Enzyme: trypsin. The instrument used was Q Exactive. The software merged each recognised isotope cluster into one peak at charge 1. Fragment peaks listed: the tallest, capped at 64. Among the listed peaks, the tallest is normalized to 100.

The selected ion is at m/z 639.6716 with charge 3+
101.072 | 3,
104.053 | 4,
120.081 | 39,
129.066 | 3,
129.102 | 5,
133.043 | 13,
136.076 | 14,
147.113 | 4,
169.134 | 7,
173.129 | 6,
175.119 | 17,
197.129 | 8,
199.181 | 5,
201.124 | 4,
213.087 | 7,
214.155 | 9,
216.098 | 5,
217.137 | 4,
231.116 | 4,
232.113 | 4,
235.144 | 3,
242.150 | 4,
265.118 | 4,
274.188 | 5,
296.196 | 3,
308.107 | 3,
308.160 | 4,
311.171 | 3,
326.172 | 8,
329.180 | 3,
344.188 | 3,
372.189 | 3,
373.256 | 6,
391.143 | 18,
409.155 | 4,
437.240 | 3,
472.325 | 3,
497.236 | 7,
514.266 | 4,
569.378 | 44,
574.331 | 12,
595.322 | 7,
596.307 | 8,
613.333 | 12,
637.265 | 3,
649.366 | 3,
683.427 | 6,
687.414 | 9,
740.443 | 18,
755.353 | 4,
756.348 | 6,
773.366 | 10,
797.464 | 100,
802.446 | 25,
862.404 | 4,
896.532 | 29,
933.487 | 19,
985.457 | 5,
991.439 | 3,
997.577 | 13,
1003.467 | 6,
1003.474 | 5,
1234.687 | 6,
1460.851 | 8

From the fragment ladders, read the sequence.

For the precursor at m/z 639.6716 in charge state 3+, the neutral mass is 1915.993 Da.

y series (read from the C-terminus; start 19.018, water plus a proton):
y1 175.119: +156.101 = R
y2 274.188: +99.069 = V
y3 373.256: +99.068 = V
y4 472.325: +99.069 = V
y5 569.378: +97.053 = P
y6 683.427: +114.049 = N
y7 740.443: +57.016 = G
y8 797.464: +57.021 = G
y9 896.532: +99.068 = V
y10 997.577: +101.045 = T
Last y ion to MH+: 919.42 = unidentified residues

b ladder (N-terminus first), start = proton (1.007):
b2 242.150: +241.143 = a gap (could be L/I + Q, in either order)
b3 329.180: +87.030 = S
b5 514.266: +185.086 = a gap (could be A + N, or G + Q, in either order)
b6 613.333: +99.067 = V
b7 773.366: +160.033 = C(+57.02)

b 773.366 plus y 997.577 differs from the neutral mass plus two protons by 147.06 = F

What the steps support is [gap 241.143]S[gap 185.086]VC(cam)FTVGGNPVVVR; they leave the rest open.

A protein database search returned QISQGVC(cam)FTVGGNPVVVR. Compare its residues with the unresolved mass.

QI accounts for the 241.143 gap (calc. 241.143).
QG accounts for the 185.086 gap (calc. 185.080).
Its calculated mass is 1915.994 Da, and the precursor gives 1915.993.

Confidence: firm, 99%
Fragment assignments:
a1 101.072
imm. F 120.081
imm. C(cam) 133.043
int. PV-CO 169.134
int. IS-CO 173.129
y1 175.119
int. PV 197.129
int. IS 201.124
a2 214.155
int. SQ 216.098
b2 242.150
y2 274.188
int. PVV 296.196
int. C(cam)F 308.107
b3-H2O 311.171
b3 329.180
int. SQGV 372.189
y3 373.256
int. C(cam)FT-H2O 391.143
int. C(cam)FT 409.155
y4 472.325
b5-NH3 497.236
b5 514.266
y5 569.378
b6-H2O 595.322
b6-NH3 596.307
b6 613.333
y6 683.427
y7 740.443
b7-H2O 755.353
b7 773.366
y8 797.464
y9 896.532
y10 997.577
b9-H2O 1003.467